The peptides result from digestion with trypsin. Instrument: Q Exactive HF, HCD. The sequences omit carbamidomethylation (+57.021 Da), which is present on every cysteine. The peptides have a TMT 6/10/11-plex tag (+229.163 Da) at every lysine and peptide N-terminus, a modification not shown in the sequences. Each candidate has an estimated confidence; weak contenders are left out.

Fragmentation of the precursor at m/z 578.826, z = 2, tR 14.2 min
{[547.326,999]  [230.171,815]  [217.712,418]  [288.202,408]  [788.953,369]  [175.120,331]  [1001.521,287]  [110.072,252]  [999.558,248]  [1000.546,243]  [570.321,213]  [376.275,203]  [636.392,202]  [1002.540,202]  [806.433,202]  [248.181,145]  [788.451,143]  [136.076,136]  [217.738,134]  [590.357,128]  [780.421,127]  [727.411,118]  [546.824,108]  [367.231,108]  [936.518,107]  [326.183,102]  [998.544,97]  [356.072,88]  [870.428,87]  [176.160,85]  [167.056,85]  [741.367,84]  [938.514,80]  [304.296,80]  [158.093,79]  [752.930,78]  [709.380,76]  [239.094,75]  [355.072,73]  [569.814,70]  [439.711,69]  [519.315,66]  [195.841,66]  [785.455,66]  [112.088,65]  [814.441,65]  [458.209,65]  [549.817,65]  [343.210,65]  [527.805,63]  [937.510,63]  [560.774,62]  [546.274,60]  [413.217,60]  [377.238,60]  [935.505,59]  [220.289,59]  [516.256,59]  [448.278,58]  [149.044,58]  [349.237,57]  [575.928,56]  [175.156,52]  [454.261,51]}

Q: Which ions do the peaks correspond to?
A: y1 at 175.120, y3 at 343.210, y7 at 709.380, y8 at 780.421, b1 at 377.238, b2 at 448.278, b3 at 519.315, b4 at 590.357, b5 at 727.411, b6 at 814.441, y1-NH3 at 158.093, y3-NH3 at 326.183, y4-NH3 at 413.217, parent-H2O(2+) at 569.814, parent-NH3(2+) at 570.321, immonium H at 110.072, immonium R-NH3 at 112.088, tag ion at 230.171

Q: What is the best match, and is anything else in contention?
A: FAAAHSPAR (0.99)

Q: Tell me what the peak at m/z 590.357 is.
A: m/z 590.357 is b4: the first 4 residues (FAAA), charge 1+.